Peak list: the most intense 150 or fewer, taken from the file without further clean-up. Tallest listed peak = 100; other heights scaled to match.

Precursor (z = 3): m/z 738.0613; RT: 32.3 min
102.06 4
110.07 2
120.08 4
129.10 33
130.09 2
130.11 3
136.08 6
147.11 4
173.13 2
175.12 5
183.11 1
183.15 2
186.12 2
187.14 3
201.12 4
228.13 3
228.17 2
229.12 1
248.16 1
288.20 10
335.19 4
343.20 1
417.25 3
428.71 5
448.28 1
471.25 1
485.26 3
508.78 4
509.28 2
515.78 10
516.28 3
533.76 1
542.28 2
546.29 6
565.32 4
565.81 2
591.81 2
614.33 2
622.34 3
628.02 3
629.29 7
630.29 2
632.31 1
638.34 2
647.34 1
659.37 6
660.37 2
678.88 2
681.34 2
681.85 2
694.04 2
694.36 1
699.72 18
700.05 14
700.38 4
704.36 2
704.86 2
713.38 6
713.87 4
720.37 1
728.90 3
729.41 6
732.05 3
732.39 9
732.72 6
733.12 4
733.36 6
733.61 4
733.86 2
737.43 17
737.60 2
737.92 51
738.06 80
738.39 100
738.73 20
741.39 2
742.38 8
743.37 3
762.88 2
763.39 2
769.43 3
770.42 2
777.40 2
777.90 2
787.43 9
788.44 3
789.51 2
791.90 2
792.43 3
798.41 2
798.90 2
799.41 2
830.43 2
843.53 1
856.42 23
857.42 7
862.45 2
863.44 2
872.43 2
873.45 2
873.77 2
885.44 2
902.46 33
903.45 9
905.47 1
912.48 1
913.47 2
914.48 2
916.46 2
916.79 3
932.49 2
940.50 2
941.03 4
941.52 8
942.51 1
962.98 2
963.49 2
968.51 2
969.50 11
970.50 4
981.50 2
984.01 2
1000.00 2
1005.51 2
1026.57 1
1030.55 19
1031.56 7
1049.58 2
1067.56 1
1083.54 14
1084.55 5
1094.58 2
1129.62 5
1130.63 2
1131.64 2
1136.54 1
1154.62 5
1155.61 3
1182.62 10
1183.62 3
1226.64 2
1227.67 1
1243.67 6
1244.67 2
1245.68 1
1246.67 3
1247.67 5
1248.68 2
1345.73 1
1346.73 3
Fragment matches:
102.06 → Imm-E
175.12 → y1
201.12 → a2
228.13 → int(IN)
229.12 → b2
288.20 → y2
417.25 → y3
428.71 → b7²⁺
471.25 → int(VKDQ)
485.26 → b8²⁺
515.78 → y8²⁺
516.28 → y8²⁺ M+1
533.76 → b9-NH3²⁺
542.28 → b9²⁺
546.29 → y4
565.32 → y9²⁺
565.81 → y9²⁺ M+1
591.81 → b10²⁺
622.34 → y10²⁺
629.29 → b5
630.29 → b5 M+1
647.34 → b11-NH3²⁺
659.37 → y5
660.37 → y5 M+1
678.88 → y11²⁺
699.72 → y17³⁺
700.05 → y17³⁺ M+1
700.38 → y17³⁺ M+2
704.36 → b12-H2O²⁺
704.86 → b12-H2O²⁺ M+1
713.38 → b12²⁺
713.87 → b12²⁺ M+1
732.05 → p-H2O³⁺
732.39 → p-NH3³⁺
732.72 → p-NH3³⁺ M+1
738.06 → p³⁺
738.39 → p³⁺ M+1
738.73 → p³⁺ M+2
742.38 → b6
769.43 → y6-H2O
777.40 → b13²⁺
777.90 → b13²⁺ M+1
787.43 → y6
788.44 → y6 M+1
856.42 → b7
857.42 → b7 M+1
885.44 → y7-NH3
902.46 → y7
903.45 → y7 M+1
905.47 → y15-H2O²⁺
914.48 → y15²⁺
962.98 → b16²⁺
963.49 → b16²⁺ M+1
969.50 → b8
970.50 → b8 M+1
984.01 → y16-NH3²⁺
1030.55 → y8
1031.56 → y8 M+1
1083.54 → b9
1084.55 → b9 M+1
1129.62 → y9
1130.63 → y9 M+1
1131.64 → y9 M+2
1154.62 → a10
1182.62 → b10
1183.62 → b10 M+1
1226.64 → y10-NH3
1243.67 → y10
1244.67 → y10 M+1
Proposed peptides:
1. DLREDININVKDQIEEIR (confidence 0.99)
Elemental formula: C93H158N28O34
Theoretical neutral mass: 2211.1495 Da
Share of listed intensity explained: 67%
Backbone bonds with an ion: 16 of 17
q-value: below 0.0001
Taxon: Methanococcus maripaludis
Precursor neutral mass: 2211.162 Da
Probably co-isolated: KVDNDIINLLSTK (2+), giving y1 147.11, b2 228.17, y2 248.16, y3 335.19, b3 343.20, y4 448.28, b8 912.48

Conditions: Species in the dataset: Nitratidesulfovibrio vulgaris str. Hildenborough and Methanococcus maripaludis S2. Experimental condition: treatment: monoculture; material: whole cells; medium: CCMA medium, anaerobic, 37 °C; time: stationary phase. Proteins were cut into peptides with trypsin. Precursors were fragmented using HCD; instrument: Orbitrap Exploris 480.